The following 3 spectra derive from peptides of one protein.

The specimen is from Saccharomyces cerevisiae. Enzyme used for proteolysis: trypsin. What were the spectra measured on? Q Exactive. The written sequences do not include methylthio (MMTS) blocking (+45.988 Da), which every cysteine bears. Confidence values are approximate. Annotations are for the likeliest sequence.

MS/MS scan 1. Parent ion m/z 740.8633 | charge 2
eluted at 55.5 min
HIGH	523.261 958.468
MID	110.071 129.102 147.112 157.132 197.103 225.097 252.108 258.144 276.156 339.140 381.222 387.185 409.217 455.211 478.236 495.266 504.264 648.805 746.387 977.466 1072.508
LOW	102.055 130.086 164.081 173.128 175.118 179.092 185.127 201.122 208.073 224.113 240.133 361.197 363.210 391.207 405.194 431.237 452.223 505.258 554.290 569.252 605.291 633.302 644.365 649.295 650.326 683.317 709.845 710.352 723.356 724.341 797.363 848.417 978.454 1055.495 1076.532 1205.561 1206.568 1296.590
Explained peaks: 147.112 y1, 276.156 y2, 405.194 y3, 504.264 y4, 633.302 y5, 746.387 y6, 958.468 y8, 1072.508 y9, 605.291 y10^2, 1296.590 y11, 648.805 y11^2, 185.127 b2, 409.217 b4, 523.261 b5, 848.417 b8, 977.466 b9, 1076.532 b10, 1205.561 b11, 129.102 y1-H2O, 130.086 y1-NH3, 258.144 y2-H2O, 387.185 y3-H2O, 1055.495 y9-NH3, 391.207 b4-H2O, 505.258 b5-H2O, 157.132 a2, 381.222 a4, 495.266 a5, 173.128 int(IS-CO), 197.103 int(SH-CO), 201.122 int(IS), 224.113 int(HN-CO), 225.097 int(SH), 252.108 int(HN), 339.140 int(SHN), 452.223 int(ISHN), 455.211 int(PDLE), 683.317 int(PDLEVE), 102.055 imm(E), 110.071 imm(H)
Plausible peptides:
- AISHNPDLEVEEK (strong)

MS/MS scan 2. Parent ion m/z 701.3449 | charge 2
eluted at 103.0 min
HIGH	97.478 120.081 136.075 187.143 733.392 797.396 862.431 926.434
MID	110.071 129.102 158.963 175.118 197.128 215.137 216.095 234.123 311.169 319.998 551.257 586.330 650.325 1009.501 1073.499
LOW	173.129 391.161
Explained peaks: 175.118 y1, 551.257 y5, 650.325 y6, 797.396 y7, 926.434 y8, 1073.499 y9, 215.137 b2, 586.330 y6-CH4SO, 733.392 y7-CH4SO, 862.431 y8-CH4SO, 1009.501 y9-CH4SO, 197.128 b2-H2O, 311.169 b3-H2O, 187.143 a2, 216.095 int(TN), 391.161 int(NFE), 120.081 imm(F)
Plausible peptides:
- ITNFEFVM(+15.99)TGAR (very strong)

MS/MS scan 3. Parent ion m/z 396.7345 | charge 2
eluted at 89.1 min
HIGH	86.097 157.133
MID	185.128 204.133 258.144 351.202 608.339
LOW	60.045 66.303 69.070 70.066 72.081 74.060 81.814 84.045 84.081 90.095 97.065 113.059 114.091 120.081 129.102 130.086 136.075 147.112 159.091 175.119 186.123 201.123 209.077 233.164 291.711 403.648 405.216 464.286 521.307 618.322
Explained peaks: 147.112 y1, 204.133 y2, 351.202 y3, 464.286 y4, 521.307 y5, 608.339 y6, 185.128 b2, 129.102 y1-H2O, 130.086 y1-NH3, 186.123 y2-H2O, 157.133 a2, 201.123 int(IS), 258.144 int(ISG), 60.045 imm(S), 84.081 imm(K-NH3), 86.097 imm(L/I), 120.081 imm(F)
Plausible peptides:
- AISGLFGK (very strong)

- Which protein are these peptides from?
  Essential for maintenance of the cell wall protein 1 (EMW1, P42842).

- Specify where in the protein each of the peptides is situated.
  AISGLFGK (111-118), ITNFEFVMTGAR (279-290), AISHNPDLEVEEK (821-833).

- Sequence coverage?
  covered=33; length=904 residues; coverage=4%